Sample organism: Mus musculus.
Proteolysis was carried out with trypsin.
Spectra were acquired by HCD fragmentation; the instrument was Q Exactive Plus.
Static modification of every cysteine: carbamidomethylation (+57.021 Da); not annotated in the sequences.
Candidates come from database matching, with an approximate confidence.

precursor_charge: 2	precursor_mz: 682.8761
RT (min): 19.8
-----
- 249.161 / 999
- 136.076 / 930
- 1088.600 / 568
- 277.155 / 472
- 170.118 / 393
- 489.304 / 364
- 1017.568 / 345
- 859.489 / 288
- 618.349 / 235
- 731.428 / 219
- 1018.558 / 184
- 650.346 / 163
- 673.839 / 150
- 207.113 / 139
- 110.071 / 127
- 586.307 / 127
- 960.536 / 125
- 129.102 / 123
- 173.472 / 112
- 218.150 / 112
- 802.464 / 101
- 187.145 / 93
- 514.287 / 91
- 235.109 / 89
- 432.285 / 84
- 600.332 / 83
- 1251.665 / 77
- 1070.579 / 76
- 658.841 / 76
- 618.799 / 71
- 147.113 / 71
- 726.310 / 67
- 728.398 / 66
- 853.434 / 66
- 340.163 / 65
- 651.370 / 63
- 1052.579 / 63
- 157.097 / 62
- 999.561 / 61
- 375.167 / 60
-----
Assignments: 147.11 [y_1]; 218.15 [y_2]; 432.29 [y_3]; 489.30 [y_4]; 618.35 [y_5]; 731.43 [y_6]; 802.46 [y_7]; 859.49 [y_8]; 960.54 [y_9]; 1017.57 [y_10]; 1088.60 [y_11]; 1251.67 [y_12]; 277.16 [b_2]; 129.10 [y_1-H2O]; 600.33 [y_5-H2O]; 999.56 [y_10-H2O]; 1070.58 [y_11-H2O]; 249.16 [a_2]; 207.11 [internal-YA-CO]; 235.11 [internal-YA]; 514.29 [internal-LEGK[+86.0368]]; 136.08 [immonium Y]
Proposed peptide: IYAGTGALEGK[+86.0368]AK - probable
Modified residues: hydroxyisobutyrylation on K11
Calculated monoisotopic mass: 1363.7347 Da
Matched intensity: 74%
Source protein: Synaptojanin-1 (Synj1, Q8CHC4)
Protein positions: 439-451
Taxon: Mus musculus
Order taken from the database: none